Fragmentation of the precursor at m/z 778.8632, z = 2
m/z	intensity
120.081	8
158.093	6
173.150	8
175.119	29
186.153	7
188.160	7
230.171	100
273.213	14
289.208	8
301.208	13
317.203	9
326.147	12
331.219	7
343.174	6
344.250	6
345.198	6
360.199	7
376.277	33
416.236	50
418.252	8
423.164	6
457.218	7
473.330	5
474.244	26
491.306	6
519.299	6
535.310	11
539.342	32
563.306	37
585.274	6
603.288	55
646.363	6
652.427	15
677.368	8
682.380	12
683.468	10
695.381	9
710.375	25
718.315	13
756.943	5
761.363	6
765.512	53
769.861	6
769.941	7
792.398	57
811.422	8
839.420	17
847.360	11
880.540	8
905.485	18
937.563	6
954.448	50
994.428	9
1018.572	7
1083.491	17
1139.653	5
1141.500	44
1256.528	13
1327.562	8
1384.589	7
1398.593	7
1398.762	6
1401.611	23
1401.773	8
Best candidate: (+229.16)-ADFFEDENGQR 99%
Molecular formula: C64[13C]4H98N17[15N]O24
Calculated mass: 1555.7106 Da
Stretches of unproven order: G9-Q10
Explained peaks:
120.081	8	imm(F)
158.093	6	y1-NH3
173.150	8	?
175.119	29	y1
186.153	7	?
188.160	7	?
230.171	100	cleaved tag
273.213	14	a1
289.208	8	?
301.208	13	b1
317.203	9	?
326.147	12	?
331.219	7	?
343.174	6	y3-NH3
344.250	6	?
345.198	6	?
360.199	7	y3
376.277	33	?
416.236	50	b2
418.252	8	?
423.164	6	?
457.218	7	y4-NH3
473.330	5	?
474.244	26	y4
491.306	6	?
519.299	6	?
535.310	11	a3
539.342	32	?
563.306	37	b3
585.274	6	y5-H2O
603.288	55	y5
646.363	6	?
652.427	15	?
677.368	8	?
682.380	12	a4
683.468	10	?
695.381	9	?
710.375	25	b4
718.315	13	y6
756.943	5	?
761.363	6	?
765.512	53	?
769.861	6	precursor-H2O++
769.941	7	?
792.398	57	?
811.422	8	a5
839.420	17	b5
847.360	11	y7
880.540	8	?
905.485	18	?
937.563	6	?
954.448	50	b6
994.428	9	y8
1018.572	7	?
1083.491	17	b7
1139.653	5	?
1141.500	44	y9
1256.528	13	y10
1327.562	8	?
1384.589	7	?
1398.593	7	?
1398.762	6	?
1401.611	23	?
1401.773	8	?

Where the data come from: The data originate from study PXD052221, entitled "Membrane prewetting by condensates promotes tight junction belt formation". The sample comes from Canis lupus familiaris. Sample conditions: strain: MDCK-II. The digestion used trypsin. Acquired on Orbitrap Fusion Lumos.